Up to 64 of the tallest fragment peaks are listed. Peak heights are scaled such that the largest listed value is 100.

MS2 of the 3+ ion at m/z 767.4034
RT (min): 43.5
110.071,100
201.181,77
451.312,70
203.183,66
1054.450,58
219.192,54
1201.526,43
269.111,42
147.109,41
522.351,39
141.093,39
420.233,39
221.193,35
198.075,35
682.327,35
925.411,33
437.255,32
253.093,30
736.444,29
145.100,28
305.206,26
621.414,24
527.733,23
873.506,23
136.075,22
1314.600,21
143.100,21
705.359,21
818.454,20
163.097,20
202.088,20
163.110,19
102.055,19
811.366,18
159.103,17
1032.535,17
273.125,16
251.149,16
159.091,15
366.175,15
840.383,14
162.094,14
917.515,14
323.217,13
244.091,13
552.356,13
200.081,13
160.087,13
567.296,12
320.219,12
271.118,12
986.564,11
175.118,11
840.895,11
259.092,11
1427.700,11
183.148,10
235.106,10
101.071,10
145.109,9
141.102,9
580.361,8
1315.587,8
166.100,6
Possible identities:
  [iTRAQ8plex]-DFDENEFILHDVAK[iTRAQ8plex] [secure]
PTMs: an iTRAQ 8-plex tag on the N-terminus and an iTRAQ 8-plex tag on K14
Molecular formula: C90[13C]14H158N24[15N]2O32
Theoretical neutral mass: 2299.1946 Da
Error: -2.7 ppm
Intensity explained: 42%
Backbone bonds with an ion: 13 of 13
Peak identities: immonium H (110.071), y1 (451.312), b6 (1054.450), b7 (1201.526), y2 (522.351), b1 (420.233), b3 (682.327), b5 (925.411), y5 2+ (437.255), y4 (736.444), whole tag (305.206), y3 (621.414), y5 (873.506), b8 (1314.600), immonium E (102.055), b4 (811.366), LHD internal (366.175), b11 2+ (840.383), b2 (567.296), y6 (986.564), b9 (1427.700)

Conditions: Origin (species): Trichinella pseudospiralis. Excretory-secretory products of muscle larvae from three geographic isolates of Trichinella pseudospiralis (Russia, USA, Australia) were compared by iTRAQ-based quantitative proteomics. Each isolate was labelled with two iTRAQ channels, and all six were pooled, so every run holds all isolates. Peptides were generated by digestion with trypsin. Which instrument? Q Exactive.